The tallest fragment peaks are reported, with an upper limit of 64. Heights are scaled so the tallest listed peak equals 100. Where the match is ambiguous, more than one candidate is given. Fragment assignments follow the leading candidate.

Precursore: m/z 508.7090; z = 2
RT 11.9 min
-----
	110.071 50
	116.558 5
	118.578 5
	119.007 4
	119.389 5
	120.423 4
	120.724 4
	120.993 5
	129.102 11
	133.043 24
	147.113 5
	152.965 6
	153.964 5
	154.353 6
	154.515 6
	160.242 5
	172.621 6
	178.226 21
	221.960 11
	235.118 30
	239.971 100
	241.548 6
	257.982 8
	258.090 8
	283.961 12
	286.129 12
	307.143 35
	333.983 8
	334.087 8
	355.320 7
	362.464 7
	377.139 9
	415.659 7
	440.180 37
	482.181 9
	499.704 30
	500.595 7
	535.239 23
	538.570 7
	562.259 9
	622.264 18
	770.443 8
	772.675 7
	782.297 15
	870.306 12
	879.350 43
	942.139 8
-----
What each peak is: 147.113 is y1, 307.143 is y2, 535.239 is y4, 622.264 is y5, 782.297 is y6, 879.350 is y7, 440.180 is y7++, 235.118 is b2, 482.181 is b4, 870.306 is b7, 129.102 is y1-H2O, 377.139 is b3-H2O, 499.704 is p-H2O++, 258.090 is internal PC(cam), 110.071 is immonium H, 133.043 is immonium C(cam)
Leading candidate: HPC(cam)SPMC(cam)K
ID confidence: very high, 99%
Formula: C40H65N13O12S3
Precursor error: -0.3 ppm
Share of listed intensity explained: 53%
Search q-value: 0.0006
Species: Homo sapiens
Cleavage: one end was not made by the enzyme
Order taken from the database: P5-M6

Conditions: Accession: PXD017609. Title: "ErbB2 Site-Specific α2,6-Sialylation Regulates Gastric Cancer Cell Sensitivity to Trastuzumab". The sample material stems from Homo sapiens. ErbB2 immunoprecipitation, SDS-PAGE, ~185 kDa band excised, reduced, alkylated, in-gel trypsin digestion; nanoLC C18 on Orbitrap Fusion Lumos, top-10 DDA with HexNAc oxonium ion (m/z 204.087) triggered stepped HCD and CID. Recorded for this sample: material: ErbB2 immunoprecipitate, gel band. Proteins were proteolysed with trypsin. Precursors were fragmented using HCD.